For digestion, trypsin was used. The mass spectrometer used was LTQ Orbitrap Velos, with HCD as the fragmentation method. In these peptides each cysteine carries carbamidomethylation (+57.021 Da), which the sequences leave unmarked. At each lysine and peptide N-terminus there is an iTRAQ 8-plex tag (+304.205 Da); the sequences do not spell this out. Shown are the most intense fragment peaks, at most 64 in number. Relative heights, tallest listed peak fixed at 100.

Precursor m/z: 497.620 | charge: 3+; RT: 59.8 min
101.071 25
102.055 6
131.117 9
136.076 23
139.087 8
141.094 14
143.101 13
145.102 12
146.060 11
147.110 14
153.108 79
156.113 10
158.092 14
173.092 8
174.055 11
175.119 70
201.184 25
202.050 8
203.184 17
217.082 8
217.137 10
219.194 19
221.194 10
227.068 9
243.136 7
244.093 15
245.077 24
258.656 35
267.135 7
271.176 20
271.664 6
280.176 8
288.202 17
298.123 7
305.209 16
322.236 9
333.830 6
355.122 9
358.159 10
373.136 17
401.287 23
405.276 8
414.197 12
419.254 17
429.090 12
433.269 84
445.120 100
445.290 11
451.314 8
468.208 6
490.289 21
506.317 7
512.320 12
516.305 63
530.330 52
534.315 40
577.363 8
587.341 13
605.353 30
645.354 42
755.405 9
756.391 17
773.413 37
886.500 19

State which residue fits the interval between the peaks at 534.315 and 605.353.
Taking the difference yields 71.038, in agreement with alanine (A), residue mass 71.037.

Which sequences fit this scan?
QTALQDELLR
Certainty: 99%
Other candidates: -

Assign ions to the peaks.
m/z 175.119: y1 +R
m/z 288.202: y2 +L
m/z 401.287: y3 +L
m/z 530.330: y4 +E
m/z 645.354: y5 +D
m/z 773.413: y6 +Q
m/z 886.500: y7 +L
m/z 433.269: b1 +Q
m/z 534.315: b2 +T
m/z 605.353: b3 +A
m/z 158.092: y1-NH3
m/z 271.176: y2-NH3
m/z 512.320: y4-H2O
m/z 755.405: y6-H2O
m/z 756.391: y6-NH3
m/z 516.305: b2-H2O
m/z 587.341: b3-H2O
m/z 405.276: a1
m/z 506.317: a2
m/z 577.363: a3
m/z 173.092: internal TA
m/z 217.082: internal DE-CO
m/z 227.068: internal DE-H2O
m/z 243.136: internal EL
m/z 244.093: internal QD
m/z 245.077: internal DE
m/z 355.122: internal QDE-H2O
m/z 358.159: internal DEL
m/z 373.136: internal QDE
m/z 101.071: immonium Q
m/z 102.055: immonium E
m/z 305.209: tag ion

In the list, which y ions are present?
y1, y2, y3, y4, y5, y6 and y7.

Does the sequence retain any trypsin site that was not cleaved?
Missed sites: 0.

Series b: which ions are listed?
b1, b2 and b3.

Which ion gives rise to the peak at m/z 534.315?
It is b2 at m/z 534.315: the first 2 residues (QT), charge 1+.